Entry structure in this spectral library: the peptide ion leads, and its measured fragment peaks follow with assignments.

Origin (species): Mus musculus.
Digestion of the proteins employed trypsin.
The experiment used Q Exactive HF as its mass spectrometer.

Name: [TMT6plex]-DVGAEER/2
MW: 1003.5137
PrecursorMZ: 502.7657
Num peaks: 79
101.072 2
102.056 24 immonium E
104.027 1
105.453 1
110.072 3
112.087 14 immonium R-NH3
113.072 3
115.087 10
115.519 2
116.071 20
117.839 1
119.969 2
137.021 2
154.061 6
157.097 3 VG internal
157.109 2 y1-H2O
158.093 29 y1-NH3
172.072 3
173.150 2
175.119 100 y1
176.160 2
186.153 2
188.160 6
189.073 1
201.087 4 AE internal
214.771 6
226.119 3
227.103 7
228.135 2 VGA internal
230.170 26 tag ion
241.082 2 EE-H2O internal
241.130 2
248.181 2
252.098 8
258.109 4 GAE internal
259.093 3 EE internal
265.781 2
269.125 14
272.123 2
273.213 13
278.488 1
286.152 3 y2-H2O
287.136 10 y2-NH3
302.563 5
304.162 73 y2
312.696 1
344.195 2
345.197 49 b1
357.176 3 VGAE internal
380.157 7
398.168 7
416.177 3 y3-NH3
416.270 13 a2
433.205 2 y3
444.266 17 b2
493.760 2 parent-H2O^2+
498.345 2
544.238 4 y5-NH3
544.330 28 a4
561.264 13 y5
564.387 2
572.325 57 b4
642.319 2 y6-H2O
643.308 2 y6-NH3
660.333 82 y6
673.373 25 a5
701.304 3
701.368 45 b5
728.039 2
775.359 9
802.410 2
829.374 3
830.393 2
831.416 2
832.379 3
846.399 13
847.392 30
849.406 19
863.610 2
Certainty: very strong

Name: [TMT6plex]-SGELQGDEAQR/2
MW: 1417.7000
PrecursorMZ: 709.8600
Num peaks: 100
101.072 10 immonium Q
102.056 9 immonium E
110.072 12
112.087 16 immonium R-NH3
115.087 6
116.071 8
133.043 2
136.076 7
143.082 2
154.061 2
157.108 5 y1-H2O
158.093 16 y1-NH3
171.077 5
173.056 3
173.150 11
175.119 67 y1
175.157 6
176.160 12
183.077 3
186.153 8
187.071 2
188.160 10
200.103 7
226.119 3
229.167 3
230.171 100 tag ion
242.150 3
245.077 5
248.181 2
252.098 2
262.152 3
268.140 6
269.125 6
284.088 5 GDE-H2O internal
286.152 9 y2-NH3
287.192 5
289.208 7 a1
298.104 2
299.136 2
300.157 2 GEL internal
302.098 3 GDE internal
302.564 7
303.178 5 y2
317.203 8 b1
333.189 3
340.162 6
349.244 8
357.189 5 y3-NH3
361.211 2
374.215 22 y3
376.277 8
377.239 24
388.239 2
409.118 2
416.233 2
418.234 5
420.281 6
448.276 20
461.274 2
475.272 15 a3
485.249 6 y4-H2O
486.232 2 y4-NH3
501.192 2
503.263 71 b3
507.313 3
534.269 3
535.309 11
552.293 2
552.336 3
553.319 28
555.300 2
576.304 2
588.356 5 a4
616.352 22 b4
631.379 2
633.377 3
645.375 2
649.389 32
667.399 3
675.305 7 y6
691.414 10
692.395 49
716.413 3 a5
744.410 17 b5
801.429 3 b6
803.363 2 y7
899.433 3 b7-NH3
908.459 2
916.456 36 b7
1017.501 3 a8
1045.500 15 b8
1102.513 7 y10
1116.540 2 b9
1189.543 7
1243.560 6
1245.570 5
1246.566 5
1260.588 12
1261.579 22
1263.593 15
Certainty: very strong